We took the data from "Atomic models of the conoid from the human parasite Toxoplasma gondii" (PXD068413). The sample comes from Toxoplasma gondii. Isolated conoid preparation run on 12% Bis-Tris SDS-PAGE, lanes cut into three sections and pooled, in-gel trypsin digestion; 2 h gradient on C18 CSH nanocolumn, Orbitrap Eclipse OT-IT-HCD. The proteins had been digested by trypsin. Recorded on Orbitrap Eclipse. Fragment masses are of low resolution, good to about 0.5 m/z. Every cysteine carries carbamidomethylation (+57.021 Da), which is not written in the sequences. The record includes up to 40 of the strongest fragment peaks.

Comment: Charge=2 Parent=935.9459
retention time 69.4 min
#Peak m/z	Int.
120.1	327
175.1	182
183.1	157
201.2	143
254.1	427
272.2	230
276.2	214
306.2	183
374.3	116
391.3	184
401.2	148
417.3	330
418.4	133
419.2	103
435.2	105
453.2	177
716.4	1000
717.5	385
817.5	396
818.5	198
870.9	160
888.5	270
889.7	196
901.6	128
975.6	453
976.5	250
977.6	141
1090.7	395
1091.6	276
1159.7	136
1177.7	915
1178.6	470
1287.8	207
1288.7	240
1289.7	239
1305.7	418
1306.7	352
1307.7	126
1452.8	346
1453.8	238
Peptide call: LSAFFQSDSATPSDLER (secure)
Formula: C81H123N21O30; Calculated monoisotopic mass: 1869.8745 Da; Explained intensity: 82%; Bonds covered: 12 of 16; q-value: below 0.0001; Protein: Peptidase, M28 family protein (TGME49_225850, S8F0T7); Residues whose order the peaks leave open: L1-S2, P12-D14, L15-E16
Peaks accounted for: 716.4 = y6; 1177.7 = y11; 1178.6 = y11 13C; 975.6 = y9; 1305.7 = y12; 817.5 = y7; 1090.7 = y10; 717.5 = y6 13C; 1306.7 = y12 13C; 1452.8 = y13; 417.3 = y3; 120.1 = immonium F; 1091.6 = y10 13C; 888.5 = y8; 976.5 = y9 13C; 1288.7 = y12-NH3; 1289.7 = y12-NH3 13C; 1453.8 = y13 13C; 272.2 = b3; 1287.8 = y12-H2O; 818.5 = y7 13C; 889.7 = y8 13C; 391.3 = a4; 175.1 = y1; 183.1 = b2-H2O; 401.2 = b4-H2O; 201.2 = b2; 1159.7 = y11-H2O